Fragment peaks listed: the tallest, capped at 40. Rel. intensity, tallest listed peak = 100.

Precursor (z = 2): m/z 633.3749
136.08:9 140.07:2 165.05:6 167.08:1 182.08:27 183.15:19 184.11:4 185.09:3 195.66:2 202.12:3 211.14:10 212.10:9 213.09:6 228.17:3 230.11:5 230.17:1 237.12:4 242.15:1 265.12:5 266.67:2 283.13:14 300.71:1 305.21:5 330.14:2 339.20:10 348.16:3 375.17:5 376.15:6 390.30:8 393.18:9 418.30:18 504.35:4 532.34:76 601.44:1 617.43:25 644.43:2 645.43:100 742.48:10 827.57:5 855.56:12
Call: (+304.21)-INLPIQTY
Confidence: 99%
Not ruled out: none
Mods: a TMTpro tag on the N-terminus | Chemical formula: C53[13C]7H97N11[15N]2O16 | Bond coverage: 7 of 7 | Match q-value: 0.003 | Protein's organism: Homo sapiens | Cleavage: one end was not made by the enzyme
Labelled peaks: {"136.08": "immonium Y", "182.08": "y1", "183.15": "LP-CO internal", "202.12": "QT-CO internal", "211.14": "LP internal", "212.10": "QT-H2O internal", "230.11": "QT internal", "242.15": "IQ internal", "265.12": "y2-H2O", "283.13": "y2", "305.21": "cleaved tag", "339.20": "PIQ internal", "390.30": "a1", "393.18": "y3-H2O", "418.30": "b1", "504.35": "a2", "532.34": "b2", "617.43": "a3", "645.43": "b3", "742.48": "b4", "827.57": "a5", "855.56": "b5"}

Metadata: The sample was obtained from Homo sapiens. Cleavage enzyme: trypsin. What were the spectra measured on? Q Exactive HF-X. The software merged each recognised isotope cluster into one peak at charge 1.